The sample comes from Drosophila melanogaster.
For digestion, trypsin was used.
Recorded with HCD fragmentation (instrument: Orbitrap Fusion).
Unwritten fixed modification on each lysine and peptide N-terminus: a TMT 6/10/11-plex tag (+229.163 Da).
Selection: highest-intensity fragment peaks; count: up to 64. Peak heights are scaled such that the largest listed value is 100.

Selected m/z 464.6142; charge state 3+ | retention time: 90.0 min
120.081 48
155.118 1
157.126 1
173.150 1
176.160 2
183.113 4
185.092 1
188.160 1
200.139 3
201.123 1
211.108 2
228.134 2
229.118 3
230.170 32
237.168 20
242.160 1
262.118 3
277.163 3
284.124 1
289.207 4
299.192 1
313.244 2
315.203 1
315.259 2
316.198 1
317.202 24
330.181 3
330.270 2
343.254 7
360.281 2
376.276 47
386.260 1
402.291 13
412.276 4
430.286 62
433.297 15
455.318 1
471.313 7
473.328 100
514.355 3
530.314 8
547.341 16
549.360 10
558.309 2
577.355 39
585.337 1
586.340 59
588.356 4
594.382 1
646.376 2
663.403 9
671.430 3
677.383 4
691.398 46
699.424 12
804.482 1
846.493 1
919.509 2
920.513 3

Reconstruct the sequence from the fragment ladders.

With m/z 464.6142 and charge 3+, the precursor has a neutral mass of 1390.821 Da.

Series: y; read from: C-terminus; start: water plus a proton (19.018):
y1 376.276: +357.258 = K(+229.16)
y2 473.328: +97.052 = P
y3 588.356: +115.028 = D
From the last y ion to the whole peptide (MH+): 803.47 = a stretch of undetermined residues

b series from the N-terminal end, starting value H+ (1.007):
b1 317.202: +316.195 = S with the terminal +229.16
b2 430.286: +113.084 = L/I
b3 577.355: +147.069 = F
b4 691.398: +114.043 = N
b5 804.482: +113.084 = L/I
b6 919.509: +115.027 = D
Delta (MH+ - H2O - last b): 454.31 = perhaps K(+229.16) + P (order unknown)

SLFNLDPK, calculated mass 1390.823 Da, is the peptide that was matched. The masses do not tell L from I, so that choice is not read from the ladders.

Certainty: 99%
Fragment assignments:
376.276	y1 +K
473.328	y2 +P
237.168	y2++
588.356	y3 +D
317.202	b1 +S
430.286	b2 +L
577.355	b3 +F
691.398	b4 +N
804.482	b5 +L
919.509	b6 +D
455.318	y2-H2O
412.276	b2-H2O
289.207	a1
402.291	a2
549.360	a3
663.403	a4
200.139	int NL-CO
201.123	int LD-CO
228.134	int NL
229.118	int LD
262.118	int FN
120.081	F immonium
230.170	cleaved tag